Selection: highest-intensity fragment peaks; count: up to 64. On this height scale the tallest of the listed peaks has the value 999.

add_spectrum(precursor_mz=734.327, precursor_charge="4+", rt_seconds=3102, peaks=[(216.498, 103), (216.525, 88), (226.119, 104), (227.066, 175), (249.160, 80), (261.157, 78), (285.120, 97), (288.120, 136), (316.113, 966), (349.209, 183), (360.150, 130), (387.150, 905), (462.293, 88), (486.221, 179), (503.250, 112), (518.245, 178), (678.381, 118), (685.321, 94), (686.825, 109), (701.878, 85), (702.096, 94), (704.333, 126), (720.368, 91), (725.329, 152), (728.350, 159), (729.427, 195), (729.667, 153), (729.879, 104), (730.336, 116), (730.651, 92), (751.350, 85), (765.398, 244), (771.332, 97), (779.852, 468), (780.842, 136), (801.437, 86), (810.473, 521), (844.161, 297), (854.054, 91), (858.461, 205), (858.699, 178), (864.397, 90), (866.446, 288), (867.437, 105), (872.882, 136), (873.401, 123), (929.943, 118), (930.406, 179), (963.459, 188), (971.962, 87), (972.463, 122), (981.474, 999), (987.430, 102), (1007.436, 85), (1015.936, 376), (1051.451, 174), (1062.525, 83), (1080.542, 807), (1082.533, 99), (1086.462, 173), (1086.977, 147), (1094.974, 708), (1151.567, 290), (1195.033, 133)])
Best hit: SSQGWSISAGDNWGESSRSNHWGEANK (confidence 90%)
Molecular formula: C123H176N40O45
Share of listed intensity explained: 24%
Backbone bonds with an ion: 12 of 26
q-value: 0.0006
Protein match: Trinucleotide repeat-containing gene 6A protein (Tnrc6a, Q3UHK8)
Location: 830-856
Taxon: Mus musculus
Matched peaks: 1094.974 -> y20²⁺; 779.852 -> y14²⁺; 1015.936 -> y18²⁺; 1051.451 -> y19²⁺; 1086.462 -> y20-NH3²⁺; 728.350 -> b7-H2O; 872.882 -> y15²⁺; 1195.033 -> y22²⁺; 360.150 -> b4; 704.333 -> y6; 686.825 -> y12²⁺; 987.430 -> y17²⁺; 771.332 -> y14-NH3²⁺; 285.120 -> b3-H2O; 1007.436 -> y18-NH3²⁺; 751.350 -> y13²⁺; 261.157 -> y2

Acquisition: Species of origin: Mus musculus. Sample conditions: strain: NRAS-mutated mouse melanoma cells; material: cultured melanoma cells; medium: HAM F-12 with 10% fetal bovine serum; extract: anti-ARAF immunoprecipitation, on-bead tryptic digest. Enzyme: trypsin. Note that the data were acquired on Q Exactive HF-X with HCD fragmentation.